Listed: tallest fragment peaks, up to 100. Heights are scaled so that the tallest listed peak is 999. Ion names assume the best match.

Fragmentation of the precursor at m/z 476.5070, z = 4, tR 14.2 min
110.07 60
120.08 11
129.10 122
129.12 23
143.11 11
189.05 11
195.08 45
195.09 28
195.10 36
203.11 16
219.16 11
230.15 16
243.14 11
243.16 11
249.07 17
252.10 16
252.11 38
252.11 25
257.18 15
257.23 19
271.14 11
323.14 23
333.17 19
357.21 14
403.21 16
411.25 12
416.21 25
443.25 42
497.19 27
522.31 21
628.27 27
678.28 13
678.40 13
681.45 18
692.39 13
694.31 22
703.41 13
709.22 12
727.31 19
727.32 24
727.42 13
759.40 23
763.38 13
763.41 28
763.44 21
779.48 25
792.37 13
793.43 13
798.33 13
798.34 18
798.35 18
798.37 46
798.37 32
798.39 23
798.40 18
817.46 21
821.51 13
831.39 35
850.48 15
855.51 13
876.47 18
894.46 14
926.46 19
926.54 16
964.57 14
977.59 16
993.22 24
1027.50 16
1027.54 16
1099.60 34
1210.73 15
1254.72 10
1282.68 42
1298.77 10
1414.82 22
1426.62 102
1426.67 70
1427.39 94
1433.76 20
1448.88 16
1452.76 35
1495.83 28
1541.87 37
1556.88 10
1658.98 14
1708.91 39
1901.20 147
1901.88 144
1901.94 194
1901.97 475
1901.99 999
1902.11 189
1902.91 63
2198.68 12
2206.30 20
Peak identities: 249.07 -> y2 +DD | 628.27 -> y5 +EHL | 727.32 -> y6 +V | 798.37 -> y7 +A | 926.46 -> y8 +K | 1027.50 -> y9 +T | 1282.68 -> y12 +AAL | 1452.76 -> y14 +VA | 1708.91 -> y17 +GAK | 195.09 -> b2 +GH | 252.11 -> b3 +G | 323.14 -> b4 +A | 692.39 -> b8 | 763.41 -> b9 +A | 1541.87 -> b16 | 817.46 -> y16-H2O++ | 876.47 -> b18-H2O++ | 110.07 -> Imm-H
Likeliest peptide: GHGAKVAAALTKAVEHLDD
Certainty: 90%
Modifications: none | Chemical formula: C82H135N25O27 | Intensity explained: 12% | Bonds covered: 14 of 18 | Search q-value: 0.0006 | Source protein: Hemoglobin subunit alpha (HBA, P01966) | Location: 58-76 | Organism: Bos taurus | Precursor neutral mass: 1901.999 Da | Order not fixed by the main ion series: G1-H2, V6-A7, E15-H16

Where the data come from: In terms of species, the sample is from Homo sapiens. Sample conditions: run type: fraction series; strain: IHW09090; material: HLA-homozygous B lymphoblastoid cells; medium: RPMI with 15% fetal bovine serum and sodium pyruvate; extract: HLA-DQ-bound peptides (SPVL3 antibody affinity eluate); fraction: RP-HPLC fraction 22. The peptides under study were measured in the absence of a protease digestion step. Acquisition instrument: TripleTOF 5600.